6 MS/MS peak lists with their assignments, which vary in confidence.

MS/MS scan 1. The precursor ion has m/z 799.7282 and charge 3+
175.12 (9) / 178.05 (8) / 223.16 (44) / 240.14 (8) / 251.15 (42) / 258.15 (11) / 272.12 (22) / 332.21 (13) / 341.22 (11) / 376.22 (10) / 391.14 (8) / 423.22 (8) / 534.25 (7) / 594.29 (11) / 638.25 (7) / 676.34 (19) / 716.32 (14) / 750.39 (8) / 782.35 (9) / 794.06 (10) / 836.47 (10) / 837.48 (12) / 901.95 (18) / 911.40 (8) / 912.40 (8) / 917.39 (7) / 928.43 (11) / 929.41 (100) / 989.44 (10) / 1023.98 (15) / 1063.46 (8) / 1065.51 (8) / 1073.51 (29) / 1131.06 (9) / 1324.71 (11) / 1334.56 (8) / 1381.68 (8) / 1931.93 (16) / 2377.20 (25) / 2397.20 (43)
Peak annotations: no ion series assigned
Ranking: unidentified
Precursor neutral mass: 2396.163 Da

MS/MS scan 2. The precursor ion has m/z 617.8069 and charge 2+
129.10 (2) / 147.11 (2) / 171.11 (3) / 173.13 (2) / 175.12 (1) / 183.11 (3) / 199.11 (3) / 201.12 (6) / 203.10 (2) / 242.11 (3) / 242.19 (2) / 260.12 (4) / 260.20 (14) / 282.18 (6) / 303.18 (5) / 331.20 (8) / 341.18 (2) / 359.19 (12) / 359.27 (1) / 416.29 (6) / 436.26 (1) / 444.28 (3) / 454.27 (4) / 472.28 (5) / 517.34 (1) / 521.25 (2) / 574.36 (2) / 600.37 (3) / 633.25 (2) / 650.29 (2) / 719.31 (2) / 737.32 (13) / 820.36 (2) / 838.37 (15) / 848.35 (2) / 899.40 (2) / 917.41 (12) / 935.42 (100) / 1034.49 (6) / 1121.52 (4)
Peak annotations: no ion series assigned
Ranking: unidentified
Precursor neutral mass: 1233.599 Da

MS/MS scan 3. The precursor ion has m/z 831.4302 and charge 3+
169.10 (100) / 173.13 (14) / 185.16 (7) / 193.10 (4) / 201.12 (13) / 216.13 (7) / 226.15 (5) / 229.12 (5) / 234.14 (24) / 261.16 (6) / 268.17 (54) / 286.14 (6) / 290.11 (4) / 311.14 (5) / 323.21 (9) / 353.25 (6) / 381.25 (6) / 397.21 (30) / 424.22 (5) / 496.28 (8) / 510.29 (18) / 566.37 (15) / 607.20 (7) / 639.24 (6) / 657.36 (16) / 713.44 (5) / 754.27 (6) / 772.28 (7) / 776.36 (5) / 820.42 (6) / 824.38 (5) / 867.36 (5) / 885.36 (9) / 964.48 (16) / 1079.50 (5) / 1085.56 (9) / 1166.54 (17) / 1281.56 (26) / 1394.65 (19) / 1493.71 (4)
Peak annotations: no ion series assigned
Ranking: none found
Precursor neutral mass: 2491.269 Da

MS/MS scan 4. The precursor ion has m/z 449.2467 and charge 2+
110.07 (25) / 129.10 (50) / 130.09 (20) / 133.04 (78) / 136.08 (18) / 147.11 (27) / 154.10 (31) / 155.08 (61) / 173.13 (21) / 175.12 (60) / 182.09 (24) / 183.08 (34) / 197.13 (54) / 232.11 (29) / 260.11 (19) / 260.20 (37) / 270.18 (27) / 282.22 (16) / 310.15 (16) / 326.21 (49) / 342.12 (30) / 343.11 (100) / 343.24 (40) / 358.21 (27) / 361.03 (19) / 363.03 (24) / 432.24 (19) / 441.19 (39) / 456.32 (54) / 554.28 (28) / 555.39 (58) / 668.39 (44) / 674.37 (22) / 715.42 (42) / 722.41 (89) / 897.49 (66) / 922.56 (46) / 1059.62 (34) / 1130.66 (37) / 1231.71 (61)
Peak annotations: no ion series assigned
Ranking: no peptide assigned
Precursor neutral mass: 896.479 Da

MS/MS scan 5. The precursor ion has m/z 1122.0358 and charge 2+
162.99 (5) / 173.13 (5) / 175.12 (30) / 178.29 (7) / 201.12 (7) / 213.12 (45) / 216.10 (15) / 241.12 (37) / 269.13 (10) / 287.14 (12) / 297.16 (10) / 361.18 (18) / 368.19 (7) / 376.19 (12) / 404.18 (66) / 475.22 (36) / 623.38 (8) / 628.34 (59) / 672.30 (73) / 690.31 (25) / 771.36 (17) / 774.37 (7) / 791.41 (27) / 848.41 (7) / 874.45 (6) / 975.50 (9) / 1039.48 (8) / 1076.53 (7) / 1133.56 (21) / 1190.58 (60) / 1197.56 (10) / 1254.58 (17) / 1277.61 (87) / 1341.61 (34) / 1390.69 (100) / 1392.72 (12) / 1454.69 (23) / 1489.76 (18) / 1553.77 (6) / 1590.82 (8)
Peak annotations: no ion series assigned
Ranking: no confident match
Precursor neutral mass: 2242.057 Da

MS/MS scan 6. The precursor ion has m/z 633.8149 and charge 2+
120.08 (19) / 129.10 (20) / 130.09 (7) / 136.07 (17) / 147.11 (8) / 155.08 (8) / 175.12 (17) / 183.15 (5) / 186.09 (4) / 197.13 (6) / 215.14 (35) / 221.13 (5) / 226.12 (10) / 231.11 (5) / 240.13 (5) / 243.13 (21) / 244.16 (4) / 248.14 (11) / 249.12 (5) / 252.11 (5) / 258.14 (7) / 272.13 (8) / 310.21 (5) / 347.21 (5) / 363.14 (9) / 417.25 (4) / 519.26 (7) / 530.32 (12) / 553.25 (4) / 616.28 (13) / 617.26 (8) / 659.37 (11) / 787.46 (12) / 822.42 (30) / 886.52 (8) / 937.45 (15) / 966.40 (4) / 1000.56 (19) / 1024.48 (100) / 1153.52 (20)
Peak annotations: y1 +R 175.12, y3 +LE 417.25, y4 +I 530.32, y5 +E 659.37, y6 +Y 822.42, y7 +D 937.45, y8 +S 1024.48, y9 +E 1153.52, b2 +LE 243.13, a2 215.14, immonium Y 136.07
Ranking:
#1 LESDYEILER (very high)
Modifications: none; Precursor error: +1.0 ppm; Intensity explained: 55%; Precursor neutral mass: 1265.615 Da

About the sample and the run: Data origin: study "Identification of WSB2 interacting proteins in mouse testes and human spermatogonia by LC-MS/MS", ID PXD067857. The study's record names Homo sapiens and Mus musculus. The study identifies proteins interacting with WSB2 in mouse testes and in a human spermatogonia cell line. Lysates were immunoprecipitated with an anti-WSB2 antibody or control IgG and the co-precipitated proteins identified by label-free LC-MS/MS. Cleaved with trypsin. These spectra were measured on Orbitrap Fusion Lumos. Note that fragments of known charge are reported as if singly charged.